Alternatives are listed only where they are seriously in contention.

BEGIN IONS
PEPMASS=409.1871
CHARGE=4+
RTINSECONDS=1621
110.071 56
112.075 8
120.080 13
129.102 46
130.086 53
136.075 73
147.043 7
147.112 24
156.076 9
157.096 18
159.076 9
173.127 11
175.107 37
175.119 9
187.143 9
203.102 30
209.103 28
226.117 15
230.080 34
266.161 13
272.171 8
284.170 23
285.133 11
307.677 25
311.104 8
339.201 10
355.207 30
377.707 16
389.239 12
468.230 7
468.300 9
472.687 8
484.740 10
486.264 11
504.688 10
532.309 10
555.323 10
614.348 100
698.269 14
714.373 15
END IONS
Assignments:
| m/z | ion |
|---|---|
| 147.112 | y1 +K |
| 284.170 | y2 +H |
| 355.207 | y3 +A |
| 555.323 | y5 +SI |
| 311.104 | b2 +YM(+15.99) |
| 504.688 | b9++ |
| 129.102 | y1-H2O |
| 130.086 | y1-NH3 |
| 266.161 | y2-H2O |
| 110.071 | imm. H |
| 136.075 | imm. Y |
Proposed peptide: YM(+15.99)ADTHGTDASIAHK [confident, 99%]
Molecular formula: C68H104N20O25S | Precursor mass error: -0.6 ppm | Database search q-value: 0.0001 | Protein: Glycerol-3-phosphate acyltransferase (plsB, Q9KVP8) | Protein positions: 178-192 | Species: Vibrio cholerae | Order not fixed by the main ion series: Y1-M2, A3-D9, S11-I12

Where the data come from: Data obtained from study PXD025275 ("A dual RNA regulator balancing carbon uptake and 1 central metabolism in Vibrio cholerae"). Sample from Vibrio cholerae O1 biovar El Tor str. N16961. Sample conditions: material: cell lysate immunoprecipitate; genotype: wild type with SPA-tagged vcdP over-expression plasmid; treatment: anti-FLAG pull-down; medium: LB; time: mid-log phase. Digest: trypsin. Instrument: Q Exactive Plus, HCD.